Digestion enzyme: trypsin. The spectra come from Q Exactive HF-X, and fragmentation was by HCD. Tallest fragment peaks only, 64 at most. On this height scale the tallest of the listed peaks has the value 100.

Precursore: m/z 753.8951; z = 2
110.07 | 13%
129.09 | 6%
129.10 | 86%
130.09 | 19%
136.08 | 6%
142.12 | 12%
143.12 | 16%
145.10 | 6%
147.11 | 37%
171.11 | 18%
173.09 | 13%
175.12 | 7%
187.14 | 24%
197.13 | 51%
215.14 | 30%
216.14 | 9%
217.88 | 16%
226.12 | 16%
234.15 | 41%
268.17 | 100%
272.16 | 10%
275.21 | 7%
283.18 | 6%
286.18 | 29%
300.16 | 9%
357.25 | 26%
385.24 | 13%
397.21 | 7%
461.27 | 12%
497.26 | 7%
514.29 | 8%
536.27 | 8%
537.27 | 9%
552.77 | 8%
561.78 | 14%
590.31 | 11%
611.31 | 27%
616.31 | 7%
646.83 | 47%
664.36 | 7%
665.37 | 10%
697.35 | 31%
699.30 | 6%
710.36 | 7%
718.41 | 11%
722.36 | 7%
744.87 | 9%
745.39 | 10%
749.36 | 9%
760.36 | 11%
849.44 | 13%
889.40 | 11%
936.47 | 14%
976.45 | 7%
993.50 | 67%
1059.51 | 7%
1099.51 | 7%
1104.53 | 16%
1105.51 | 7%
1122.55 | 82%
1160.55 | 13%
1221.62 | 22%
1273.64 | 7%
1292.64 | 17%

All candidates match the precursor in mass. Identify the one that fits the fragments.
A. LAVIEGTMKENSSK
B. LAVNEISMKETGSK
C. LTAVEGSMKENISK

(C)
How many b and y ions match? 4 for A, 4 for B and 22 for C.

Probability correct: 99%
Fragment annotation:
129.10	y1-18
130.09	y1-17
143.12	internal AV-28
145.10	internal TA-28
147.11	y1
171.11	internal AV
173.09	internal TA
187.14	a2
197.13	b2-18
215.14	b2
216.14	y2-18
234.15	y2
268.17	b3-18
272.16	internal TAV
286.18	b3
300.16	internal AVE
357.25	a4
385.24	b4
461.27	y4
497.26	y9(2+)
514.29	b5
552.77	y10-18(2+)
561.78	y10(2+)
590.31	y5
611.31	y11(2+)
646.83	y12(2+)
697.35	y13(2+)
718.41	y6
745.39	precursor-17(2+)
849.44	y7
936.47	y8
993.50	y9
1104.53	y10-18
1105.51	y10-17
1122.55	y10
1160.55	b11
1221.62	y11
1273.64	b12
1292.64	y12